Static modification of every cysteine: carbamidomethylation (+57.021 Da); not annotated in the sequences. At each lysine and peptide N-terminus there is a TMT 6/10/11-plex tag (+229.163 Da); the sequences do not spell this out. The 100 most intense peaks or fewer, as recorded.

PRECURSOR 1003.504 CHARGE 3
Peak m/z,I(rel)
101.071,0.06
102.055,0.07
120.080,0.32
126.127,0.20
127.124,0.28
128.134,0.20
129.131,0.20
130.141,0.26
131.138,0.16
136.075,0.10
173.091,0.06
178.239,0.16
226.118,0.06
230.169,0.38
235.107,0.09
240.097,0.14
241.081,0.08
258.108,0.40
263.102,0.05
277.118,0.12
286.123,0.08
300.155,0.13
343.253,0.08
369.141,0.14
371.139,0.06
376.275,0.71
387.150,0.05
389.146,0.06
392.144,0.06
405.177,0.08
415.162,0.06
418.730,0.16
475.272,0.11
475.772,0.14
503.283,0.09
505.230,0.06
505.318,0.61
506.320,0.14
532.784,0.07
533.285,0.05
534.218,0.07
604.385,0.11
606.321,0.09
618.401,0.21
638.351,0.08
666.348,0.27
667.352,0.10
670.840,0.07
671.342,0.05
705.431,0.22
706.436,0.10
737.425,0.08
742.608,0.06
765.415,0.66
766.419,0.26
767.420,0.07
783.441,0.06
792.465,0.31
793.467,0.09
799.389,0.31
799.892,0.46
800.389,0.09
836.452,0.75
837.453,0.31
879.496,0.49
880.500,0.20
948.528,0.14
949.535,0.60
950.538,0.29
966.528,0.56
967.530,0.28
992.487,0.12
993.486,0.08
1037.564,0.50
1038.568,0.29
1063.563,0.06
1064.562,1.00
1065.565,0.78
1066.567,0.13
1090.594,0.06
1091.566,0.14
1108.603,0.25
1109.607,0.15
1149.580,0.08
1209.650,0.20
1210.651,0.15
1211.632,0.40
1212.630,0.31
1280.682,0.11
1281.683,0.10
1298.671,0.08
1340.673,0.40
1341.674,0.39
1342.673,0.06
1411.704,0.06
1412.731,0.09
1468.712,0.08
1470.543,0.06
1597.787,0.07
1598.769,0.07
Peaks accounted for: 376.275 is y1; 505.318 is y2; 618.401 is y3; 705.431 is y4; 792.465 is y5; 879.496 is y6; 966.528 is y7; 1037.564 is y8; 1108.603 is y9; 1209.650 is y10; 1280.682 is y11; 343.253 is b1; 503.283 is b2; 666.348 is b3; 765.415 is b4; 836.452 is b5; 949.535 is b6; 1064.562 is b7; 1211.632 is b8; 1340.673 is b9; 1597.787 is b11; 1090.594 is y9-H2O; 1091.566 is y9-NH3; 638.351 is a3; 737.425 is a4; 173.091 is int(AT); 235.107 is int(DF-CO); 240.097 is int(EQ-H2O); 258.108 is int(EQ); 263.102 is int(DF); 277.118 is int(FE); 300.155 is int(ALD); 369.141 is int(EQE-H2O); 371.139 is int(QEM-H2O); 387.150 is int(EQE); 389.146 is int(QEM); 392.144 is int(DFE); 405.177 is int(FEQ); 505.230 is int(LDFE); 534.218 is int(FEQE); 101.071 is Q immonium; 102.055 is E immonium; 120.080 is F immonium; 136.075 is Y immonium; 230.169 is whole tag; 126.127 is reporter ion; 127.124 is reporter ion; 128.134 is reporter ion; 129.131 is reporter ion; 130.141 is reporter ion; 131.138 is reporter ion; 506.320 is y2 M+1; 667.352 is b3 M+1; 706.436 is y4 M+1; 766.419 is b4 M+1; 767.420 is b4 M+2; 793.467 is y5 M+1; 837.453 is b5 M+1; 880.500 is y6 M+1; 950.538 is b6 M+1; 967.530 is y7 M+1; 1038.568 is y8 M+1; 1065.565 is b7 M+1; 1066.567 is b7 M+2; 1109.607 is y9 M+1; 1210.651 is y10 M+1; 1212.630 is b8 M+1; 1281.683 is y11 M+1; 1341.674 is b9 M+1; 1342.673 is b9 M+2
Match: LCYVALDFEQEMATAASSSSLEK
Confidence in the match: 99%
Molecular formula: C125[13C]8H212N28[15N]2O44S2 | Theoretical neutral mass: 3007.4924 Da | Intensity explained: 84% | Bonds covered: 21 of 22 | Observed mass: 3007.490 Da

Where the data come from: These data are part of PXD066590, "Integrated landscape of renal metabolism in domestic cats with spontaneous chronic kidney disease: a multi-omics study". The analysed material came from Felis catus. Sample details: material: kidney cortex. Protease for the digest: trypsin. The instrument used was Orbitrap Fusion Lumos.